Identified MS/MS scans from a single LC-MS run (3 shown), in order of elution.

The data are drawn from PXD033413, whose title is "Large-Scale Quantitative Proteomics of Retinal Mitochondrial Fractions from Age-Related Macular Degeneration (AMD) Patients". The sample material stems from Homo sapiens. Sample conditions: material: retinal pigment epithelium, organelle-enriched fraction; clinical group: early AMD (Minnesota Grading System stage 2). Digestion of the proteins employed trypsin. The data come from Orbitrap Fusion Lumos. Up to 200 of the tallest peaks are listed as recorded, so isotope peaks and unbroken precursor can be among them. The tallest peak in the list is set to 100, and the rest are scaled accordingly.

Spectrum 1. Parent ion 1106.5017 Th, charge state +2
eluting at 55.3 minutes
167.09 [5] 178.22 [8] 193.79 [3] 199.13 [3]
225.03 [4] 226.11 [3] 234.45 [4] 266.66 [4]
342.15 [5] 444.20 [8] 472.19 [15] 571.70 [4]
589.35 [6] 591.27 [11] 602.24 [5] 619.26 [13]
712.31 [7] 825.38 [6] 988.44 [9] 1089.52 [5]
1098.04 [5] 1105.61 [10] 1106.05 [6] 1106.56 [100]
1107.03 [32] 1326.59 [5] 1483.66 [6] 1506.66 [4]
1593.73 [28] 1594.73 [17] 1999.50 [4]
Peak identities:
  342.15 int(GHF)
  444.20 a4
  472.19 b4
  591.27 a5
  602.24 b5-17
  619.26 b5
  712.31 y6
  825.38 y7
  988.44 y8
  1326.59 y11
  1483.66 b13-17
  1593.73 y14
  1594.73 y14+i
Possible peptides:
1. NYGHFPGINSHYLGGC(+57.02)QYK (prob. 0.90)
Modified residues: carbamidomethylation on C16; Molecular formula: C100H138N28O28S; Explained intensity: 39%; Backbone bonds with an ion: 6 of 18; Protein's organism: Homo sapiens; Order not shown by the fragments: N1-H4, P6-I8, N9-H11, G14-K19

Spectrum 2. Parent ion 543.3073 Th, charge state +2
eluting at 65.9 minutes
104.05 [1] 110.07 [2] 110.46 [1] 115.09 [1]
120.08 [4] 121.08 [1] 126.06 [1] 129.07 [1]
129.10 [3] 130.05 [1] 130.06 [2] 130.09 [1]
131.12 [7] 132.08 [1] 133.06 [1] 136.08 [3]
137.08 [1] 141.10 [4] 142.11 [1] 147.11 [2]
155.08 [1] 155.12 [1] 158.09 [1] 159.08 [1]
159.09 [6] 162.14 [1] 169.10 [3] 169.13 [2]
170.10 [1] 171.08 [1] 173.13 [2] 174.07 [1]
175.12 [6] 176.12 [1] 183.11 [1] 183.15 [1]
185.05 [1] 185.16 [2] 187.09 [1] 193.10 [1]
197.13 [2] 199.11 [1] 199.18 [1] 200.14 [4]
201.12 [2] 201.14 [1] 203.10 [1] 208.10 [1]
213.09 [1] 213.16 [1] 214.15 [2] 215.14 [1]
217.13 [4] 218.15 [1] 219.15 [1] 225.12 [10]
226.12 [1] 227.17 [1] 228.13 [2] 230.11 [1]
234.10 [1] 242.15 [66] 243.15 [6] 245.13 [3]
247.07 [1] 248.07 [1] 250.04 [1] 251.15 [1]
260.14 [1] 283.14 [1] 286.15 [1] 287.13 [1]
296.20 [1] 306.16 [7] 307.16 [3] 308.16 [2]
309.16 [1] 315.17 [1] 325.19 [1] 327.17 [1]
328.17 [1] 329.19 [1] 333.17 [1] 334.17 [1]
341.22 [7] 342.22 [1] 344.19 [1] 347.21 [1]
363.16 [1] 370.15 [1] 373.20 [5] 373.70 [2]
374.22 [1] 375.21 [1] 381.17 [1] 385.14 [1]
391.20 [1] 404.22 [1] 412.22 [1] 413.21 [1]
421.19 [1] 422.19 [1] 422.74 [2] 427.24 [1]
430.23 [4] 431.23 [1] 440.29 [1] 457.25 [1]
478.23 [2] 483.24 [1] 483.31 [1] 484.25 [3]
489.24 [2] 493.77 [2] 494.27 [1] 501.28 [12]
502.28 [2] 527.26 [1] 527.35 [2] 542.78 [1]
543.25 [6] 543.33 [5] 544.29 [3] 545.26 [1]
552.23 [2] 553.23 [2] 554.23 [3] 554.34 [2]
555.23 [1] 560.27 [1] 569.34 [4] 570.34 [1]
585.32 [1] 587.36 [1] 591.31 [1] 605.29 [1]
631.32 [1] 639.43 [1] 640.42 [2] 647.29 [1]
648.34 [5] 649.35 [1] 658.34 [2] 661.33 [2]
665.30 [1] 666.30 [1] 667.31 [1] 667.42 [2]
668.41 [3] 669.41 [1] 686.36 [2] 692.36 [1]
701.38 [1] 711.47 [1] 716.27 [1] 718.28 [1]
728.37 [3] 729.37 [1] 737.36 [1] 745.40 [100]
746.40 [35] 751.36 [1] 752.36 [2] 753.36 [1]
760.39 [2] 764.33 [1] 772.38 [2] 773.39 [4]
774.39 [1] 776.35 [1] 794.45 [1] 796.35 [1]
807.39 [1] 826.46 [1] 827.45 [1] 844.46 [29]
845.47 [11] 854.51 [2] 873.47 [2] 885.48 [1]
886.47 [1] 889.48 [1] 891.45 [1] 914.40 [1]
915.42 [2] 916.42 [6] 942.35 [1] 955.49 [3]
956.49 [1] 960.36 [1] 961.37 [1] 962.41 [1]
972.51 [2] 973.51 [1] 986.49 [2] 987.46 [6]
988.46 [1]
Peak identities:
  120.08 F immonium
  121.08 F immonium+i
  158.09 y1-17
  169.13 int(VP-28)
  175.12 y1
  176.12 y1+i
  197.13 int(VP)
  199.11 int(PT)
  200.14 int(QV-28)
  201.14 int(QV-28)+i
  214.15 a2
  217.13 int(PF-28)
  225.12 b2-17
  228.13 int(QV)
  230.11 int(TQ)
  242.15 b2
  243.15 b2+i
  245.13 int(PF)
  251.15 y4^2
  286.15 y2-17
  309.16 int(PTQ-18)
  325.19 int(QVP)
  327.17 int(PTQ)
  341.22 b3
  342.22 b3+i
  344.19 int(VPF)
  373.20 y6^2
  373.70 y6^2+i
  404.22 y3
  422.74 y7^2
  484.25 y4-17
  501.28 y4
  502.28 y4+i
  631.32 y5-17
  648.34 y5
  649.35 y5+i
  728.37 y6-17
  729.37 y6-17+i
  745.40 y6
  746.40 y6+i
  826.46 y7-18
  827.45 y7-17
  844.46 y7
  845.47 y7+i
  955.49 y8-17
Possible peptides:
1. IQVPFPTQR (prob. 0.99)
Modified residues: none; Molecular formula: C50H80N14O13; Explained intensity: 61%; Backbone bonds with an ion: 6 of 8; Protein's organism: Homo sapiens; Order not shown by the fragments: I1-Q2, T7-Q8

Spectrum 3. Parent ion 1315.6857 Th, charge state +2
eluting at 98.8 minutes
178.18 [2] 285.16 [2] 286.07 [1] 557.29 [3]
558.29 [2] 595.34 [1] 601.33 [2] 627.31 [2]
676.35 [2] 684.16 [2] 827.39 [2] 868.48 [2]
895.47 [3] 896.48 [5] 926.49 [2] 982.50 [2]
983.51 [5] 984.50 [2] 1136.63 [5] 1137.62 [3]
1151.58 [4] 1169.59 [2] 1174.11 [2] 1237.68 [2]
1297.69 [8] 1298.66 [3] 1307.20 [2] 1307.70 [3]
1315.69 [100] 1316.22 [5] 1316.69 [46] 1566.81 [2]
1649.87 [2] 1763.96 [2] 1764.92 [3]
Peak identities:
  285.16 b3
  676.35 y6
  926.49 y8
  1136.63 y10
  1237.68 y11
  1307.20 parent-17^2
  1307.70 parent-17^2+i
  1649.87 y15
  1763.96 y16
Possible peptides:
1. NAVAGLNQVNNQGLTPLHLAC(+57.02)QLGK (prob. 0.90)
Modified residues: carbamidomethylation on C21; Molecular formula: C112H188N36O35S; Explained intensity: 9%; Backbone bonds with an ion: 7 of 24; Protein's organism: Homo sapiens; Order not shown by the fragments: N1-V3, A4-V9, N11-L14, P16-L17, H18-L19, A20-K25